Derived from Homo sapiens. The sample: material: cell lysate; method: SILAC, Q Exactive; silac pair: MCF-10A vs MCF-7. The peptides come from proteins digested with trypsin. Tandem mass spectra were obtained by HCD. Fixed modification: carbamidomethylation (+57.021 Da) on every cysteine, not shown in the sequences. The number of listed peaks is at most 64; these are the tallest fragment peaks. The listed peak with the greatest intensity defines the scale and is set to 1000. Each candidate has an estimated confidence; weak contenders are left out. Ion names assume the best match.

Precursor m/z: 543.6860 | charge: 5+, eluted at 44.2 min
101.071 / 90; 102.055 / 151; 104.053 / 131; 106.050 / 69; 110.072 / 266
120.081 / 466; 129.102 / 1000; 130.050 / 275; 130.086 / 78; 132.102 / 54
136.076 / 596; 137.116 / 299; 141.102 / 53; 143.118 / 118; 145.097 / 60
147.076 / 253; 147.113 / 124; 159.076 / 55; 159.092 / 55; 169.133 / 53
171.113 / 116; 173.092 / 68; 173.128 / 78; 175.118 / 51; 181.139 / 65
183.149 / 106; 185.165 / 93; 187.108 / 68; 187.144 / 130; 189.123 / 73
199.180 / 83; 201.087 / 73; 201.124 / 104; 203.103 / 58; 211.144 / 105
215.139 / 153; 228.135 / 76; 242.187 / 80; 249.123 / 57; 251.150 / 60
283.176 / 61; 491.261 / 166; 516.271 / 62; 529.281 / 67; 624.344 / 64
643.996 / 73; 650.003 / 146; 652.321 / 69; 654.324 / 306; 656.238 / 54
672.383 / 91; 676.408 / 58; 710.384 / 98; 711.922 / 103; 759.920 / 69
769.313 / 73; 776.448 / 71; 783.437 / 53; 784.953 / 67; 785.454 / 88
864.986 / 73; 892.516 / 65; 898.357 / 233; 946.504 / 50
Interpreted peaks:
  101.071 immonium Q
  110.072 immonium H
  120.081 immonium F
  129.102 y1-H2O+
  130.086 y1-NH3+
  136.076 immonium Y
  147.113 y1+
  159.092 immonium W
  491.261 b5+
  650.003 y17+++
  654.324 b6+
  783.437 y7+
  946.504 y8+
First choice: KAFSGYLGTDQSKWKAYDATHLVK [fairly high, 90%]
Mass error: +2.7 ppm; Intensity explained: 41%; Bonds covered: 6 of 23; Source protein: S-formylglutathione hydrolase (ESD, P10768); Species: Homo sapiens; Observed mass: 2713.394 Da